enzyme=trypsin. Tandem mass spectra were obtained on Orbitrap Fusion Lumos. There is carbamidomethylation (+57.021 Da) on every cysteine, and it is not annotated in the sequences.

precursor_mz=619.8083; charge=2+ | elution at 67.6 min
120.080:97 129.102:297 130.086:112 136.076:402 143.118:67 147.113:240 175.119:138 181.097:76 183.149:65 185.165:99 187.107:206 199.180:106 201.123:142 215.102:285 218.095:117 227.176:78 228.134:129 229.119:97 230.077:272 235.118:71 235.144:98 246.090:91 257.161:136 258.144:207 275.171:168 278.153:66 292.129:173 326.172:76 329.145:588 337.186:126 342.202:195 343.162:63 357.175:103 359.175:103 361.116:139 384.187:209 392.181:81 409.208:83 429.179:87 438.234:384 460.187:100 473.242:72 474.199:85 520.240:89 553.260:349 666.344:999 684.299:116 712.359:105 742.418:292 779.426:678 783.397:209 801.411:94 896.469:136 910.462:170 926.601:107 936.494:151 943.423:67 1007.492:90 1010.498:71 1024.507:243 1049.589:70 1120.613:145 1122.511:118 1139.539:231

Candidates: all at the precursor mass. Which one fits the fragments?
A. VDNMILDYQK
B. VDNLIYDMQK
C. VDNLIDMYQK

VDNMILDYQK, candidate A. The number of matched b and y ions is 12 for A, 8 for B and 9 for C.

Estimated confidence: near certain
Peak assignments:
147.113,y1
275.171,y2
438.234,y3
553.260,y4
666.344,y5
779.426,y6
910.462,y7
1024.507,y8
1139.539,y9
215.102,b2
329.145,b3
460.187,b4
129.102,y1-H2O
130.086,y1-NH3
257.161,y2-H2O
258.144,y2-NH3
1007.492,y8-NH3
1122.511,y9-NH3
187.107,a2
199.180,int(IL-CO)
201.123,int(LD-CO)
218.095,int(NM-CO)
227.176,int(IL)
229.119,int(LD)
230.077,int(DN)
246.090,int(NM)
292.129,int(YQ)
342.202,int(ILD)
359.175,int(NMI)
361.116,int(DNM)
392.181,int(LDY)
473.242,int(MILD)
474.199,int(DNMI)
520.240,int(LDYQ)
136.076,imm. Y
Probably co-isolated: LNVNGGAIALGHPLAASGAR, charge 3, m/z 620.35; its peaks: y1 175.119, b2 228.134, y8 742.418, y10 936.494, y11 1049.589, y12 1120.613